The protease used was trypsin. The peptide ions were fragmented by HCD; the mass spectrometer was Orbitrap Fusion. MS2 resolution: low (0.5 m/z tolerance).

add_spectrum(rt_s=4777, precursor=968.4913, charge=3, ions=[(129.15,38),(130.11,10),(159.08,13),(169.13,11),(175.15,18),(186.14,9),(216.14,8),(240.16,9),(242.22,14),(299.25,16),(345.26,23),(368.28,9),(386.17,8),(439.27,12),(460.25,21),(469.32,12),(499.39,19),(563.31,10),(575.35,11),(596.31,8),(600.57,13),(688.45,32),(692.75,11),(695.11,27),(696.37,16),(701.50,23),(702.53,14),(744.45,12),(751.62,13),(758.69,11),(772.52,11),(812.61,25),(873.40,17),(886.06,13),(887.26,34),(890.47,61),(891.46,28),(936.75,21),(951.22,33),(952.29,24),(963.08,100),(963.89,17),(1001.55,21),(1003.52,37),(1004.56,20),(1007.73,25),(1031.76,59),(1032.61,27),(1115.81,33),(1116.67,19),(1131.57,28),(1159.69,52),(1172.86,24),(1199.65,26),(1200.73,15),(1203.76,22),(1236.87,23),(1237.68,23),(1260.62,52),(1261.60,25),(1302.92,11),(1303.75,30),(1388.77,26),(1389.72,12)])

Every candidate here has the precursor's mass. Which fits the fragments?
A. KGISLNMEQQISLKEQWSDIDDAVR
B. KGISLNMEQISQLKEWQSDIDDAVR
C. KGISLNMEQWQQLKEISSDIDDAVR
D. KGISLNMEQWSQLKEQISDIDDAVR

Answer D: KGISLNMEQWSQLKEQISDIDDAVR.

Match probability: 99%
Matched peaks: 175.15 -> y1; 345.26 -> y3; 460.25 -> y4; 575.35 -> y5; 688.45 -> y6; 890.47 -> y8; 1003.52 -> y9; 1131.57 -> y10; 1260.62 -> y11; 1388.77 -> y12; 695.11 -> y12^2; 751.62 -> y13^2; 186.14 -> b2; 299.25 -> b3; 386.17 -> b4; 499.39 -> b5; 744.45 -> b7; 1001.55 -> b9; 887.26 -> b15^2; 951.22 -> b16^2; 1007.73 -> b17^2; 169.13 -> b2-17; 368.28 -> b4-18; 596.31 -> b6-17; 873.40 -> b8 or y8-17; 159.08 -> W immonium; 891.46 -> y8 13C; 1004.56 -> y9 13C; 1261.60 -> y11 13C; 1389.72 -> y12 13C